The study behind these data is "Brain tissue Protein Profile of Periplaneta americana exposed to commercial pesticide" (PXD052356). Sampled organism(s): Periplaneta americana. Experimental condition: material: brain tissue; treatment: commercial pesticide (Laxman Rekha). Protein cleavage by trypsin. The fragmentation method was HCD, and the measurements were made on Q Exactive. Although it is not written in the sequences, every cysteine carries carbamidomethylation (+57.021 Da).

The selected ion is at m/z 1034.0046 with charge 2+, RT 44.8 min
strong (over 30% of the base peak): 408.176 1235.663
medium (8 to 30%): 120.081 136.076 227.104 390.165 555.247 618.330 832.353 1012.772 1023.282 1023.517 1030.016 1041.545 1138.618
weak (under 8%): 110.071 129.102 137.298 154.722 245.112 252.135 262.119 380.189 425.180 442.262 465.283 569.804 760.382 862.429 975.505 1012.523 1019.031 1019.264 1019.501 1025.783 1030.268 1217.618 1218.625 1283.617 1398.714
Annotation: {"760.382": "y6", "1041.545": "y9", "1138.618": "y10", "569.804": "y10(2+)", "1235.663": "y11", "618.330": "y11(2+)", "1398.714": "y12", "245.112": "b2", "408.176": "b3", "555.247": "b4", "832.353": "b6", "129.102": "y1-H2O", "1218.625": "y11-NH3", "227.104": "b2-H2O", "390.165": "b3-H2O", "380.189": "a3", "262.119": "internal-FN", "425.180": "internal-YFN", "120.081": "imm(F)", "136.076": "imm(Y)"}
Proposed sequence: (ac)-TTYFNYPPPALQEELNK
Probability correct: 0.99
Calculated mass: 2065.9997 Da | Explained intensity: 74% | Bond coverage: 8 of 16 | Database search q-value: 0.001 | Observed mass: 2065.995 Da | Stretches of unproven order: T1-T2, P9-L11, Q12-K17